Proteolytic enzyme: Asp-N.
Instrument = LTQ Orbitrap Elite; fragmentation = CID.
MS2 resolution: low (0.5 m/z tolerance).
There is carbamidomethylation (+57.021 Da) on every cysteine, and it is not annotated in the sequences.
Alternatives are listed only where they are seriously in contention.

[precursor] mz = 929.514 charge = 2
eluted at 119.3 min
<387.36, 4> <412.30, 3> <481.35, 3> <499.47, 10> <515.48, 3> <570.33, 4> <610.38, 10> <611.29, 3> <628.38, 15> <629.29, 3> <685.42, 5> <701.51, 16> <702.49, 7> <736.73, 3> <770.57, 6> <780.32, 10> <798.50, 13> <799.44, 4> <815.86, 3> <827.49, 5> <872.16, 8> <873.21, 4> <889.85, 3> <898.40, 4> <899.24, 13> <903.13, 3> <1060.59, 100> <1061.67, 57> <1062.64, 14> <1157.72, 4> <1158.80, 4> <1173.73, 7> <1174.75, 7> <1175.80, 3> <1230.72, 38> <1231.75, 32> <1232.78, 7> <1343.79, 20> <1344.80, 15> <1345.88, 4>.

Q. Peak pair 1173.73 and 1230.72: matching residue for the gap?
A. The spacing comes out at 56.99. That corresponds to glycine (G), residue mass 57.02.

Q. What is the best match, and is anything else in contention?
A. DLASKIGIPFDNILRW
Confidence: 99%
Other contenders: none in contention

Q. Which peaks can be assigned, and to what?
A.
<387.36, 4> [b4] <412.30, 3> [n/a] <481.35, 3> [n/a] <499.47, 10> [n/a] <515.48, 3> [n/a] <570.33, 4> [y4-NH3] <610.38, 10> [b6-H2O] <611.29, 3> [n/a] <628.38, 15> [b6] <629.29, 3> [b6 isotope] <685.42, 5> [b7] <701.51, 16> [y5] <702.49, 7> [y5 isotope] <736.73, 3> [n/a] <770.57, 6> [a8] <780.32, 10> [y13^2+] <798.50, 13> [b8] <799.44, 4> [n/a] <815.86, 3> [n/a] <827.49, 5> [b15^2+] <872.16, 8> [y15^2+] <873.21, 4> [n/a] <889.85, 3> [n/a] <898.40, 4> [n/a] <899.24, 13> [n/a] <903.13, 3> [n/a] <1060.59, 100> [y8] <1061.67, 57> [y8 isotope] <1062.64, 14> [n/a] <1157.72, 4> [b11] <1158.80, 4> [n/a] <1173.73, 7> [y9] <1174.75, 7> [y9 isotope] <1175.80, 3> [n/a] <1230.72, 38> [y10] <1231.75, 32> [y10 isotope] <1232.78, 7> [n/a] <1343.79, 20> [y11] <1344.80, 15> [y11 isotope] <1345.88, 4> [n/a].

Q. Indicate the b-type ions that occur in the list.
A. b4, b6, b7, b8, b11 and b15.

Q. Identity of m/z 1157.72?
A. The m/z 1157.72 peak is b11, meaning the first 11 residues (DLASKIGIPFD), charge 1+.

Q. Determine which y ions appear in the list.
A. y5, y8, y9, y10, y11, y13 and y15.